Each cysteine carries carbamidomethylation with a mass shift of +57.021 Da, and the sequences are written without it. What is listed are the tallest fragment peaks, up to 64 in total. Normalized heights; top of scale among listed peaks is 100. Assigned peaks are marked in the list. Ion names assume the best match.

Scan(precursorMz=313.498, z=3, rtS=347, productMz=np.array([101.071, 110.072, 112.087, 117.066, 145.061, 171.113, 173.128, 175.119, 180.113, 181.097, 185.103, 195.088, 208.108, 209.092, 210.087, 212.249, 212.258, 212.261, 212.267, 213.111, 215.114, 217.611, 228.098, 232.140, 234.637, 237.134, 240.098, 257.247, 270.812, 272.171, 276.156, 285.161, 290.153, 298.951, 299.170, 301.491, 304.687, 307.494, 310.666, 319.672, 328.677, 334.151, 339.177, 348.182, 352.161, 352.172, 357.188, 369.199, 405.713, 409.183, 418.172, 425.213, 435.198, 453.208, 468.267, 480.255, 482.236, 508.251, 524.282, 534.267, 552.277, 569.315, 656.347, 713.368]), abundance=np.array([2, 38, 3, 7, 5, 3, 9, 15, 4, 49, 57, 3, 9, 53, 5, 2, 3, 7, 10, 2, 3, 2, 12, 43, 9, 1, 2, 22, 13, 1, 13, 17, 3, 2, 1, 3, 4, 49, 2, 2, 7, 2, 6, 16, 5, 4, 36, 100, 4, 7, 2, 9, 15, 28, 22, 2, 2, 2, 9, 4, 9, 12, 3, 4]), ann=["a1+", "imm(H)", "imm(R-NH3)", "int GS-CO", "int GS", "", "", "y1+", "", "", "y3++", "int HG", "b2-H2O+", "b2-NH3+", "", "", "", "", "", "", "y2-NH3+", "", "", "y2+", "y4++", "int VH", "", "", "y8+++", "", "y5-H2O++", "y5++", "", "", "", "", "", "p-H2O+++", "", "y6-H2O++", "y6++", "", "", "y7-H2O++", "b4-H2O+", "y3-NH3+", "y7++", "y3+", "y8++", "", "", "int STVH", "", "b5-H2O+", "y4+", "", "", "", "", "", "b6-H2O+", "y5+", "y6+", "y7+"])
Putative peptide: QPGSTVHGR [firm, 99%]
Mods: none
Molecular formula: C38H63N15O13
Calculated monoisotopic mass: 937.4730 Da
Backbone bonds with an ion: 8 of 8
Species: Homo sapiens
Neutral mass: 937.472 Da
Stretches of unproven order: none

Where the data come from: Sample species: Homo sapiens. Sample details: strain: U2OS; material: cells; extract: SUMO-modified peptides enriched; method: Q Exactive HF, fractionated; fraction: fraction 2. Protease for the digest: trypsin. Fragmentation mode: HCD.